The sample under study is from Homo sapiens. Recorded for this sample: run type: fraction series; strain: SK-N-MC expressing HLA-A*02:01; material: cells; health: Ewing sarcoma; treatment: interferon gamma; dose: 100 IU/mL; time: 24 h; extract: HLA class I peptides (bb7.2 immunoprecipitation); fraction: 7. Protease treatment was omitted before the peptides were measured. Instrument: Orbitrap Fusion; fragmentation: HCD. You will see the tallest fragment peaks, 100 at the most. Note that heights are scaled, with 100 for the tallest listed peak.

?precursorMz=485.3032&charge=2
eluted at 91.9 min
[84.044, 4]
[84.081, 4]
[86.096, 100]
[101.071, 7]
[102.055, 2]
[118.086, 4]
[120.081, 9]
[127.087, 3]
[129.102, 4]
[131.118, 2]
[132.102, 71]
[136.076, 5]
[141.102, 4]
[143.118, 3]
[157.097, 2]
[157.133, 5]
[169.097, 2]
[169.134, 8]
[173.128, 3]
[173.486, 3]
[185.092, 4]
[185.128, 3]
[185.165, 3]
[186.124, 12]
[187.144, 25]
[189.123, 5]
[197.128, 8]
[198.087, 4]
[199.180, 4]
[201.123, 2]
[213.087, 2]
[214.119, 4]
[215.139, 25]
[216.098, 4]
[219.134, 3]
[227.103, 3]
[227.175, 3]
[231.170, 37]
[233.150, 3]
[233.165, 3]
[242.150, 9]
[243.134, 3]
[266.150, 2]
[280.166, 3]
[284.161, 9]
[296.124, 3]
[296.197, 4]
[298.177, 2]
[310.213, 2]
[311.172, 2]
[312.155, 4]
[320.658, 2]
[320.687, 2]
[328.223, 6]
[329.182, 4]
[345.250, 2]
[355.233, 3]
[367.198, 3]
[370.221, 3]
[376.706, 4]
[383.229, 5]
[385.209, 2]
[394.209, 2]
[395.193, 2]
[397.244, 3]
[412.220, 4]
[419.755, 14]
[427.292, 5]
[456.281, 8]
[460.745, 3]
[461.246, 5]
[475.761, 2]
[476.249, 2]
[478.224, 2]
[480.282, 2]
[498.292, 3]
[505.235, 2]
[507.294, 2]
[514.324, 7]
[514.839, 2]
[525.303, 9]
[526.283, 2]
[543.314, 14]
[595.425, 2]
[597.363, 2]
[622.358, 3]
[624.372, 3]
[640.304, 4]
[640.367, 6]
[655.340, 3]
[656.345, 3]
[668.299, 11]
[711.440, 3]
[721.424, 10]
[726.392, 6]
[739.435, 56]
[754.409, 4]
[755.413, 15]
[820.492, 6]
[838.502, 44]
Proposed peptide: TLLQSPVVL
How sure: almost certain, 99%
Other possibilities: -
Modifications: none; Molecular formula: C45H80N10O13; Calculated monoisotopic mass: 968.5906 Da; Explained intensity: 69%; Organism: Homo sapiens
Marked peaks: 132.10 -> y1, 231.17 -> y2, 427.29 -> y4, 514.32 -> y5, 215.14 -> b2, 328.22 -> b3, 456.28 -> b4, 543.31 -> b5, 640.37 -> b6, 739.44 -> b7, 838.50 -> b8, 624.37 -> y6-18, 197.13 -> b2-18, 310.21 -> b3-18, 525.30 -> b5-18, 526.28 -> b5-17, 622.36 -> b6-18, 721.42 -> b7-18, 820.49 -> b8-18, 187.14 -> a2, 711.44 -> a7, 157.10 -> int SP-28, 185.09 -> int SP, 198.09 -> int QS-18, 199.18 -> int LL-28, 216.10 -> int QS, 227.18 -> int LL, 242.15 -> int LQ, 266.15 -> int SPV-18, 284.16 -> int SPV, 296.20 -> int PVV, 311.17 -> int LQS-18, 329.18 -> int LQS, 355.23 -> int LLQ, 383.23 -> int SPVV, 412.22 -> int QSPV, 84.04 -> Imm-Q-17, 86.10 -> Imm-L/I, 101.07 -> Imm-Q